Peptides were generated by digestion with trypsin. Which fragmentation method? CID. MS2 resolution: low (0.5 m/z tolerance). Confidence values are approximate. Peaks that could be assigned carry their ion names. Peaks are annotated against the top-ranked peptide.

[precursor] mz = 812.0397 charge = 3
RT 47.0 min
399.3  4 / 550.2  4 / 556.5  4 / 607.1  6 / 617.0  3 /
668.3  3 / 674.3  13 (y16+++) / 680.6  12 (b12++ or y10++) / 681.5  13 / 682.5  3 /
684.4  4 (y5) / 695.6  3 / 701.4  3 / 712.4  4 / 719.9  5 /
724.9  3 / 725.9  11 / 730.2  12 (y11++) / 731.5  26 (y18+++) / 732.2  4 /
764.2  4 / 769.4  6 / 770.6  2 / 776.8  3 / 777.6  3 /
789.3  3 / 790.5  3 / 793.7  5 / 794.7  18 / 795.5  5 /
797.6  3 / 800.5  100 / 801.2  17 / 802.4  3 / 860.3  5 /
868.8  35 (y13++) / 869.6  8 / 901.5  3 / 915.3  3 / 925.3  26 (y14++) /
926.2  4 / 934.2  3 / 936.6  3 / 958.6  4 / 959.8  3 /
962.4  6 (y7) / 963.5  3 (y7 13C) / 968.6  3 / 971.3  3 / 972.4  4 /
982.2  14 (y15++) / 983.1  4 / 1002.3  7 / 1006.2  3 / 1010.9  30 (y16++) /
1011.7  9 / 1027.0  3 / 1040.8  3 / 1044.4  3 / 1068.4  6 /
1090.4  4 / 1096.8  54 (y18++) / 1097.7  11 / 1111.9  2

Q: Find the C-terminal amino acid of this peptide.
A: Residue: arginine (R).

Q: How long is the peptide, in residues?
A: The peptide is 20 residues long.

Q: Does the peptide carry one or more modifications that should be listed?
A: No modifications to list.

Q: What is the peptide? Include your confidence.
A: EIGDGNLNYVFHIYDQEHDR - 0.99

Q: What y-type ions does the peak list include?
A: y5, y7, y11, y13, y14, y15, y16 and y18.

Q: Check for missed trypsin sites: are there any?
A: Missed sites: 0.